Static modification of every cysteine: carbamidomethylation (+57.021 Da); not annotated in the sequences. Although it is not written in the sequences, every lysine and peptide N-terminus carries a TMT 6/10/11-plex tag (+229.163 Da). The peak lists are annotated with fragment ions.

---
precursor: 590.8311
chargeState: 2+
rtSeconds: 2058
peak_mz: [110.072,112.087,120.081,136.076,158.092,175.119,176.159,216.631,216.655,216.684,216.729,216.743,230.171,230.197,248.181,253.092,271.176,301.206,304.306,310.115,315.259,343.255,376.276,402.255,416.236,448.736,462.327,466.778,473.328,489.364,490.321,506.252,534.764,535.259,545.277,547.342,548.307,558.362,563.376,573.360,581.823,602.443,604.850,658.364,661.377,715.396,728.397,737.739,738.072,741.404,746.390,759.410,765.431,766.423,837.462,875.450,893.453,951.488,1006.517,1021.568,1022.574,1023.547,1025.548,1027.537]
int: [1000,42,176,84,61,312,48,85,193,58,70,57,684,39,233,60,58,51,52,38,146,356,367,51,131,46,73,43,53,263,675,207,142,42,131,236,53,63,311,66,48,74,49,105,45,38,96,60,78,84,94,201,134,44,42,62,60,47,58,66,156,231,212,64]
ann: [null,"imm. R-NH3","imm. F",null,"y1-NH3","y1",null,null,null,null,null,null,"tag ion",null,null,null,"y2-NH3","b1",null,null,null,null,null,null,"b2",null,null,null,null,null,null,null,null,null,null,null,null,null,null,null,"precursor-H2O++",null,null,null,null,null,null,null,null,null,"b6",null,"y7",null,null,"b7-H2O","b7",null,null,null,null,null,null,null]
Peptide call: ADAATSFLR - probable, 90%
Modifications: only the fixed ones; Calculated monoisotopic mass: 1179.6451 Da; Precursor mass error: +2.2 ppm; Explained intensity: 21%; Protein: Ankyrin 1 (Ank1, A0A8I5ZJ94); Location: 43-51; Organism: Rattus norvegicus

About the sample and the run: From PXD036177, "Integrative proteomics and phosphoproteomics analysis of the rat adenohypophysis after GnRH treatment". organism=Rattus norvegicus. Conditions of this sample: material: adenohypophysis; multiplexed conditions: negative control and GnRH (gonadorelin) treated. The protein sample was treated with trypsin for digestion. Measured on Q Exactive HF (HCD).